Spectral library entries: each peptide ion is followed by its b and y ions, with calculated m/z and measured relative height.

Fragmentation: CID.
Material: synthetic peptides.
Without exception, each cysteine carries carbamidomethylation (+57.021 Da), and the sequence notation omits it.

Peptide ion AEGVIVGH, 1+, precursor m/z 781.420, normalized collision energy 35
258.11	6	b3
312.17	100	y3
357.18	25	b4
425.25	66	y4
470.26	50	b5
524.32	33	y5
569.33	50	b6
581.34	96	y6
626.35	64	b7
710.38	3	y7

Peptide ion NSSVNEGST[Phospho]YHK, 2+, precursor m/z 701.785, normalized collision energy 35
202.08	2	b2
284.17	7	y2
388.18	5	b4
447.24	7	y3
451.18	2	y7++
502.23	3	b5
508.20	3	y8++
557.73	7	y9++
601.25	33	y10++
628.25	10	y4
631.27	19	b6
644.76	100	y11++
688.29	5	b7
715.28	6	y5
772.30	23	y6
775.32	2	b8
901.35	11	y7
956.34	4	b9
1015.39	32	y8
1114.46	8	y9
1201.49	6	y10
1256.46	5	b11

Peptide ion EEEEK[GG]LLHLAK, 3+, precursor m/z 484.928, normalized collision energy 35
147.11	5	y1
218.15	8	y2
234.65	14	y4++
259.09	9	b2
291.19	16	y5++
331.23	12	y3
347.73	43	y6++
388.14	2	b3
468.29	100	y4
493.25	2	b7++
517.18	3	b4
533.32	44	y8++
581.38	35	y5
597.85	61	y9++
618.32	3	b9++
653.84	32	b10++
662.37	16	y10++
694.46	10	y6

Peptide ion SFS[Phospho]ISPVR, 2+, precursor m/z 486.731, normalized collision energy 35
175.12	4	y1
235.11	30	b2
274.19	1	y2
286.18	3	y5++
371.24	29	y3
402.11	8	b3
443.22	5	y7++
458.27	100	y4
515.19	1	b4
571.36	16	y5
602.22	6	b5
738.35	49	y6
798.34	1	b7

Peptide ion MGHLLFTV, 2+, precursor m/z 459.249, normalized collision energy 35
219.13	57	y2
220.11	5	b4++
326.13	5	b3
366.20	38	y3
400.71	81	b7++
439.21	14	b4
479.29	5	y4
552.30	62	b5
699.36	92	b6
786.45	5	y7
800.41	100	b7

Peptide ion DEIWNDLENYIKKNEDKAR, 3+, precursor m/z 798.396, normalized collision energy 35
245.08	5	b2
358.16	3	b3
374.25	4	y3
430.73	2	y7++
489.28	2	y4
494.78	2	y8++
544.24	4	b4
551.32	2	y9++
618.32	2	y5
632.85	2	y10++
658.28	2	b5
689.88	6	y11++
732.36	6	y6
754.40	12	y12++
767.36	4	b12++
773.31	3	b6
810.94	11	y13++
831.41	1	b13++
860.46	4	y7
868.45	19	y14++
886.39	3	b7
888.43	1	b14++
925.47	59	y15++
952.95	1	b15++
988.55	3	y8
1010.47	15	b16++
1015.44	1	b8
1018.51	100	y16++
1075.06	22	y17++
1101.64	2	y9
1110.03	2	b18++

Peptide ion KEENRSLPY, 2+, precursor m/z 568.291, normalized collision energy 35
258.14	2	b2
279.13	87	y2
387.19	4	b3
392.22	4	y3
429.23	8	b7++
439.72	2	y7++
477.75	18	b8++
479.25	3	y4
501.23	2	b4
504.24	1	y8++
635.35	2	y5
657.33	4	b5
744.36	3	b6
749.39	15	y6
857.45	100	b7
878.44	26	y7
1007.48	40	y8

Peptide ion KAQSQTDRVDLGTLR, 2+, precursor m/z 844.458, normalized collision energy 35
288.20	1	y2
446.27	3	y4
465.28	2	y8++
543.29	3	b5
559.36	100	y5
565.28	1	b10++
674.38	5	y6
680.86	2	y12++
700.86	2	b13++
744.89	3	y13++
757.40	7	b14++
759.36	18	b7
773.45	8	y7
780.41	4	y14++
915.46	2	b8
929.55	17	y8
1014.53	2	b9
1129.56	90	b10
1242.64	2	b11
1400.71	1	b13
1513.80	5	b14

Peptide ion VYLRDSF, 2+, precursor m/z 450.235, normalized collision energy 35
166.09	5	y1
253.12	2	y2
263.14	30	b2
367.70	1	b6++
368.15	1	y3
376.22	5	b3
400.70	3	y6++
524.25	11	y4
532.32	2	b4
637.33	100	y5
647.35	2	b5
734.38	10	b6
800.39	12	y6

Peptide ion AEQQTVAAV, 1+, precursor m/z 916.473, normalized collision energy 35
329.15	2	b3
457.20	5	b4
558.25	5	b5
588.34	2	y6
657.32	53	b6
716.39	3	y7
728.36	44	b7
799.39	100	b8

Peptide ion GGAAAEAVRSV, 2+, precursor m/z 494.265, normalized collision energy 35
186.09	7	b3
205.12	39	y2
257.12	20	b4
328.16	41	b5
361.22	100	y3
392.21	34	b9++
401.72	5	y8++
435.73	45	b10++
437.24	7	y9++
457.20	37	b6
460.29	77	y4
528.24	49	b7
531.32	76	y5
627.31	70	b8
660.37	80	y6
731.40	51	y7
783.41	89	b9
802.44	9	y8
870.44	16	b10

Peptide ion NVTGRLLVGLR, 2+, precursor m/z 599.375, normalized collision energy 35
175.12	18	y1
214.12	15	b2
288.20	3	y2
315.17	5	b3
345.22	32	y3
372.19	2	b4
413.78	5	y7++
427.27	13	b8++
442.30	12	y8++
444.29	33	y4
455.78	3	b9++
492.82	23	y9++
512.32	3	b10++
528.29	25	b5
542.35	10	y10++
557.38	33	y5
641.37	10	b6
670.46	65	y6
754.46	35	b7
826.56	5	y7
853.53	67	b8
883.58	3	y8
910.55	35	b9
984.63	5	y9
1023.63	100	b10

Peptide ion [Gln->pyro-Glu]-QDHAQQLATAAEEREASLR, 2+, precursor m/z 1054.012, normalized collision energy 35
364.13	2	b3
435.16	2	b4
446.27	3	y4
563.22	4	b5
575.31	2	y5
691.28	7	b6
731.42	3	y6
804.36	5	b7
836.93	1	y15++
860.46	5	y7
872.45	3	y16++
875.40	3	b8
940.98	100	y17++
976.45	1	b9
989.50	2	y8
1118.52	1	b11
1247.57	2	b12
1303.66	1	y12
1376.61	1	b13
1661.75	2	b15
1932.90	1	b18